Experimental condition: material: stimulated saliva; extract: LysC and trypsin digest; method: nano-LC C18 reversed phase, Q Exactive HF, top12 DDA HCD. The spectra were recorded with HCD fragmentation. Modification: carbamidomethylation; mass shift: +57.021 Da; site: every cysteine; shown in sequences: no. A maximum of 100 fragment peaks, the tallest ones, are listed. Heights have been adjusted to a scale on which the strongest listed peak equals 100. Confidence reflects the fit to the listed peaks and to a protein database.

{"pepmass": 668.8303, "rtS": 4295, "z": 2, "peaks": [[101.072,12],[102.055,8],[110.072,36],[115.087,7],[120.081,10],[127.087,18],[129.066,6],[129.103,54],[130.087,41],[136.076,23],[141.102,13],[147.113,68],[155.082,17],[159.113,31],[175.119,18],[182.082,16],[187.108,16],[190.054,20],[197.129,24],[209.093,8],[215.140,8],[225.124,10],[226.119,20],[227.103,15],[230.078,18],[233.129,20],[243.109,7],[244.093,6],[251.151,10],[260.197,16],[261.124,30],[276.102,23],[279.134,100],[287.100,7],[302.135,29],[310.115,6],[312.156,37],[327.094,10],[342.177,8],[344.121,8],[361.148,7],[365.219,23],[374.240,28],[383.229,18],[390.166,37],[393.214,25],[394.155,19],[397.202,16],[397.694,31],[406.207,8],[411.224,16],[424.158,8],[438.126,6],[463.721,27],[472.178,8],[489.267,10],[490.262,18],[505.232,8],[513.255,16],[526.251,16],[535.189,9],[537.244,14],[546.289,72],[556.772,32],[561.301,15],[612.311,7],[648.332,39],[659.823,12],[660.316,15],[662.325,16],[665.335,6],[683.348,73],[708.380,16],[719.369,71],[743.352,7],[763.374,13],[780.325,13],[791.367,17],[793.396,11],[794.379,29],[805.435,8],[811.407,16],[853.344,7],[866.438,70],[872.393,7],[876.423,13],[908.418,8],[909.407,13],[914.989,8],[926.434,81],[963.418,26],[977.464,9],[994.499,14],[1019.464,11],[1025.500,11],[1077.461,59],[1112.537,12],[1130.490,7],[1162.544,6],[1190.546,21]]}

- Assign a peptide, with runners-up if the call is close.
  (-17.03)-QISVDQHGDNLK, very strong, 99%

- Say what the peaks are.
    101.072 immonium Q
  110.072 immonium H
  129.103 y1-H2O
  130.087 y1-NH3
  147.113 y1
  159.113 SV-CO internal
  187.108 SV internal
  197.129 a2
  225.124 b2
  230.078 DN internal
  244.093 DQ internal
  260.197 y2
  287.100 GDN internal
  302.135 SVD internal
  310.115 HGD internal
  312.156 b3
  342.177 y6²⁺
  374.240 y3
  383.229 a4
  393.214 b4-H2O
  397.202 y7-H2O²⁺
  397.694 y7-NH3²⁺
  406.207 y7²⁺
  411.224 b4
  424.158 HGDN internal
  463.721 y8²⁺
  489.267 y4
  513.255 y9²⁺
  526.251 b5
  546.289 y5
  556.772 y10²⁺
  659.823 precursor-H2O²⁺
  660.316 precursor-NH3²⁺
  665.335 y6-H2O
  683.348 y6
  763.374 a7
  791.367 b7
  793.396 y7-H2O
  794.379 y7-NH3
  811.407 y7
  908.418 y8-H2O
  909.407 y8-NH3
  926.434 y8
  963.418 b9
  1025.500 y9
  1077.461 b10
  1112.537 y10
  1162.544 a11
  1190.546 b11

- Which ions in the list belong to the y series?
  y1, y2, y3, y4, y5, y6, y7, y8, y9 and y10.

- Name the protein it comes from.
  Keratin, type II cytoskeletal 4 (KRT4, P19013), residues 338 to 349.

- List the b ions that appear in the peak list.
  b2, b3, b4, b5, b7, b9, b10 and b11.